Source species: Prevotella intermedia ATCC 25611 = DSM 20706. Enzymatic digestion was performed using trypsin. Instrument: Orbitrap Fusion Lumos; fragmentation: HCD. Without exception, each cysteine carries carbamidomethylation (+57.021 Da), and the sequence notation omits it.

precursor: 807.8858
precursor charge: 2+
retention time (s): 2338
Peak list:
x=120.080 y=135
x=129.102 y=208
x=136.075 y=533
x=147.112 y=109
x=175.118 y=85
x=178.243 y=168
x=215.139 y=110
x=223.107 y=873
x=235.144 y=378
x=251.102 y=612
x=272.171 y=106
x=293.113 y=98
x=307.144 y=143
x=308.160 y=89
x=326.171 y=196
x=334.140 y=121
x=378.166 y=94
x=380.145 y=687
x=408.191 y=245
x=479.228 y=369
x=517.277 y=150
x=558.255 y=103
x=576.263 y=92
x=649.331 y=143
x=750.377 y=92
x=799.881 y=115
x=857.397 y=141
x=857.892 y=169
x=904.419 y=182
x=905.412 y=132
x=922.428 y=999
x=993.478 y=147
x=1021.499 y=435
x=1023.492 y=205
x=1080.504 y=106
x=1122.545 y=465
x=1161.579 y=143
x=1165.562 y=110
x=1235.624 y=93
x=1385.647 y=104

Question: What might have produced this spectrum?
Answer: SYELTVN(+0.98)GTGIATCK - strong

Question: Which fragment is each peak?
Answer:
129.10 → y1-H2O
136.08 → imm Y
147.11 → y1
215.14 → internal LT
223.11 → a2
251.10 → b2
293.11 → internal YE
307.14 → y2
380.15 → b3
408.19 → y3
479.23 → y4
576.26 → b5-H2O
649.33 → y6
750.38 → y7
904.42 → y9-H2O
905.41 → y9-NH3
922.43 → y9
1021.50 → y10
1122.55 → y11
1235.62 → y12

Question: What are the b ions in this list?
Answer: b2 and b3.

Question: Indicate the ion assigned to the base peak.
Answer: mz=922.428; ion=y9; description=the last 9 residues (NGTGIATCK), charge 1+

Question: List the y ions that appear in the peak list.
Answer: y1, y2, y3, y4, y6, y7, y9, y10, y11 and y12.

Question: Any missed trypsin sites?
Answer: Missed sites: 0.